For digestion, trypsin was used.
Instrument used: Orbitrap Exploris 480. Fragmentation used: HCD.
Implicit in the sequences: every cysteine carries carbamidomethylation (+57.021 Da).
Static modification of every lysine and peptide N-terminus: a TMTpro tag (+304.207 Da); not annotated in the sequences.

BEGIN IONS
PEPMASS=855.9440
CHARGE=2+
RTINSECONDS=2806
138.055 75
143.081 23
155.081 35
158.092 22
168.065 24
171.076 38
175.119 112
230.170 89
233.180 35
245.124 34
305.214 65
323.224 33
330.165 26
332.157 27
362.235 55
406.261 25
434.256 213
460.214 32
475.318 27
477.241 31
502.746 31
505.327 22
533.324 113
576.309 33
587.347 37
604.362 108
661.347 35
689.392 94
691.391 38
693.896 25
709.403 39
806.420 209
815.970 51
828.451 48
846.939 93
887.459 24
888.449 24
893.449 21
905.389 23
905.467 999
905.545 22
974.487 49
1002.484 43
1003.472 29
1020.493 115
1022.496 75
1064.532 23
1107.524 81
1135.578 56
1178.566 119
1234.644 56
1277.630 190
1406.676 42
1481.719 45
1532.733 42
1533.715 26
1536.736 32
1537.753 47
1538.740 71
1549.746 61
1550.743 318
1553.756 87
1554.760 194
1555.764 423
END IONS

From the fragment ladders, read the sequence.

The 2+ precursor at m/z 855.9440 corresponds to a neutral mass of 1709.873 Da.

In the y series, reading runs from the C-terminus and begins at water plus a proton (19.018):
y1 175.119: +156.101 = R
y? 477.241: +302.122 = residues left unassigned
y? 576.309: +99.068 = V
y? 689.392: +113.083 = L/I
y? 905.467: +216.075 = a gap (could be D + T, or E + S, in either order)
y? 1020.493: +115.026 = tentatively D
y? 1107.524: +87.031 = S
y? 1178.566: +71.042 = A
y? 1277.630: +99.064 = V
Difference between MH+ and the last y ion: 433.25 = E with the terminal +304.21

b series | from N-terminus | start H+ (1.007):
b1 434.256: +433.249 = E with the terminal +304.21
b2 533.324: +99.068 = V
b3 604.362: +71.038 = A
b4 691.391: +87.029 = S
b5 806.420: +115.029 = tentatively D
b6 893.449: +87.029 = S
b7 1022.496: +129.047 = E
b8 1135.578: +113.082 = L/I
b9 1234.644: +99.066 = V

Combined: EVAS[115.029 Da]SELV[302.122 Da]R. These steps give only the mass of each gap. L = Leu or Ile.

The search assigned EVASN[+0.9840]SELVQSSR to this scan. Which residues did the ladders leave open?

N[+0.9840] weighs 115.027, for the gap of 115.029.
QSS weighs 302.123, for the gap of 302.122.
Peptide mass: 1709.876 Da (calculated).

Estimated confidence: high
Labelled peaks: 158.092 y1-17, 175.119 y1, 245.124 y2-17, 305.214 intact tag, 330.165 int. SEL, 332.157 y3-17, 406.261 a1, 434.256 b1, 460.214 y4-17, 477.241 y4, 505.327 a2, 533.324 b2, 576.309 y5, 604.362 b3, 689.392 y6, 691.391 b4, 806.420 b5, 846.939 p-18^2, 887.459 y8-18, 888.449 y8-17, 893.449 b6, 905.467 y8, 1002.484 y9-18, 1003.472 y9-17, 1020.493 y9, 1022.496 b7, 1107.524 y10, 1135.578 b8, 1178.566 y11, 1234.644 b9, 1277.630 y12